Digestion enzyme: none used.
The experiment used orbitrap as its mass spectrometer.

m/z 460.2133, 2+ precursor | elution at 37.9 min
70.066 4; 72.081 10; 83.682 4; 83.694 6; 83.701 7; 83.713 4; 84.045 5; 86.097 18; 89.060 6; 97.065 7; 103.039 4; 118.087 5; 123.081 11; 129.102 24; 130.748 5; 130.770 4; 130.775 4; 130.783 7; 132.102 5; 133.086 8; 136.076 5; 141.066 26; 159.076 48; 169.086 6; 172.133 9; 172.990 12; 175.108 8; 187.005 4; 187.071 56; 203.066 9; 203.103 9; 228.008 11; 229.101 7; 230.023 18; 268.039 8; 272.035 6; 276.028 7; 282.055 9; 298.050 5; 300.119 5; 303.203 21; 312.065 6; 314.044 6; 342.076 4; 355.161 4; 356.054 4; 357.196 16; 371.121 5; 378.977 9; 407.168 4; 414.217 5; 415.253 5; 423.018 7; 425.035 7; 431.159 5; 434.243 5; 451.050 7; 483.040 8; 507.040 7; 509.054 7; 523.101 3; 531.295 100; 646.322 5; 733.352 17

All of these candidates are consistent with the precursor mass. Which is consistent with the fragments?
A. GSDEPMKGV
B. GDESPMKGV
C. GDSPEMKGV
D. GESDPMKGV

Candidate D.

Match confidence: very strong, 99%
Explained peaks:
70.07 immonium P
72.08 immonium V
84.05 immonium E-H2O
118.09 y1
159.08 a2
175.11 y2
187.07 b2
203.07 int SD
229.10 int PM
300.12 int SDP
303.20 y3
357.20 int PMK
371.12 b4-H2O
414.22 int PMKG
431.16 int SDPM
434.24 y4
531.30 y5
646.32 y6
733.35 y7